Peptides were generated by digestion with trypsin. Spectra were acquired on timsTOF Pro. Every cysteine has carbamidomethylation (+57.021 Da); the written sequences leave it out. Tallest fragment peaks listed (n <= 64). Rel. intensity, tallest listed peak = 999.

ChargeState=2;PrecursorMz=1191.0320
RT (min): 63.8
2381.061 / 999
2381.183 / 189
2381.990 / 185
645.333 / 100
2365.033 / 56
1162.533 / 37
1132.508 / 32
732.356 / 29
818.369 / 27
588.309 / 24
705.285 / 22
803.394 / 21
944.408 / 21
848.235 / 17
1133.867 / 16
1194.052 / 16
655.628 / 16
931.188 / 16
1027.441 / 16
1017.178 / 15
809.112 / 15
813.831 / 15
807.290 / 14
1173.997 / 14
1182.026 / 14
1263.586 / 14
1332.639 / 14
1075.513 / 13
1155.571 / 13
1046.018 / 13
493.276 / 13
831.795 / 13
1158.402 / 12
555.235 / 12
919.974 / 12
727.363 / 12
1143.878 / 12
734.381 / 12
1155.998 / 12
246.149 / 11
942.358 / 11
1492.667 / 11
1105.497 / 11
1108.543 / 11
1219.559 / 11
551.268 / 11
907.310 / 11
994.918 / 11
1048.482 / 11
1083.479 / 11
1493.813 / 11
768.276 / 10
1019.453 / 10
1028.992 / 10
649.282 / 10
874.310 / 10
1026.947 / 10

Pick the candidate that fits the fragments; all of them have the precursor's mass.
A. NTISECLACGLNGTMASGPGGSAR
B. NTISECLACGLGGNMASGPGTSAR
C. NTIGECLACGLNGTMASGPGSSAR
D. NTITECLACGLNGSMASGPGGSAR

Best fit: B

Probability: 0.99
Fragment assignments:
- y6, 588.31
- y7, 645.33
- b6, 705.29
- y8, 732.36
- y9, 803.39
- b7, 818.37
- y21²⁺, 1026.95
- y21²⁺ isotope, 1027.44
- y11, 1048.48
- y22²⁺, 1083.48
- y12, 1105.50
- y13, 1162.53
- precursor-H2O²⁺, 1182.03
- b11, 1219.56
- y15, 1332.64
- y16, 1492.67
- precursor, 2381.06